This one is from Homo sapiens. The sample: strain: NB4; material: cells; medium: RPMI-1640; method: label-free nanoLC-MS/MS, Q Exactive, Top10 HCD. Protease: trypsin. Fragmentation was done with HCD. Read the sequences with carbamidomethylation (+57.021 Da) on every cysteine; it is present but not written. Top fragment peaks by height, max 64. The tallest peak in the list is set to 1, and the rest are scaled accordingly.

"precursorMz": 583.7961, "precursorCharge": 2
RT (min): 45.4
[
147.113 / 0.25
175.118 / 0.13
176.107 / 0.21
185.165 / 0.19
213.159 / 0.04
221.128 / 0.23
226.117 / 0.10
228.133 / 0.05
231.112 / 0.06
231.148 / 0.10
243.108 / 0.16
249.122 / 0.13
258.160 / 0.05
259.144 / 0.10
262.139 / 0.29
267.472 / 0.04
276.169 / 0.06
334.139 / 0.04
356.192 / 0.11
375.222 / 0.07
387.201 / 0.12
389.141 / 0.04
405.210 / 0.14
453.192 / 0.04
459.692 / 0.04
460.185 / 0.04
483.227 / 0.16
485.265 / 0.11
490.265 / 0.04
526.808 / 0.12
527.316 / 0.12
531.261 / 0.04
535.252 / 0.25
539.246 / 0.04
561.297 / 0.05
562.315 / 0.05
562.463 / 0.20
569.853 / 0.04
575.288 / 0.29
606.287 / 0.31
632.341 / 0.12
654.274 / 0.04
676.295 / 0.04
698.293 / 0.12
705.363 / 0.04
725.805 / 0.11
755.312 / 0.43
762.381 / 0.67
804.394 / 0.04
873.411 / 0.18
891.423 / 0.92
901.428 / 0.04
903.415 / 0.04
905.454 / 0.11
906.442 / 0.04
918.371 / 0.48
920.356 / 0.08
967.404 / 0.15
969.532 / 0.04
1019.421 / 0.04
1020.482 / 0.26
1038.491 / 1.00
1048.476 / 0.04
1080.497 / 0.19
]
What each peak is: y1+ +K (147.113), y2+ +D (262.139), y3+ +L (375.222), y4+ +C (535.252), y5+ +A (606.287), y6+ +V (705.363), y7+ +G (762.381), y8+ +Q(+0.98) (891.423), y9+ +F (1038.491), b2+ +KF (276.169), b3+ +Q(+0.98) (405.210), b5+ +GV (561.297), b6+ +A (632.341), b8+ +CL (905.454), b9+ +D (1020.482), y8-H2O+ (873.411), b2-H2O+ (258.160), b2-NH3+ (259.144), b3-H2O+ (387.201), p-NH3++ (575.288), int(GVA) (228.133), int(FQ(+0.98)G) (334.139), int(ACLD) (460.185)
Putative peptide: KFQ(+0.98)GVACLDK
Reliability: almost certain
Modified residues: deamidation on Q3; Chemical formula: C51H83N13O16S; Calculated monoisotopic mass: 1165.5801 Da; Precursor error: -2.1 ppm; Matched intensity: 55%; Bonds covered: 9 of 9; Protein: Myeloid cell nuclear differentiation antigen (MNDA, P41218); Position in protein: 55-64; Protein's organism: Homo sapiens; Order not shown by the fragments: none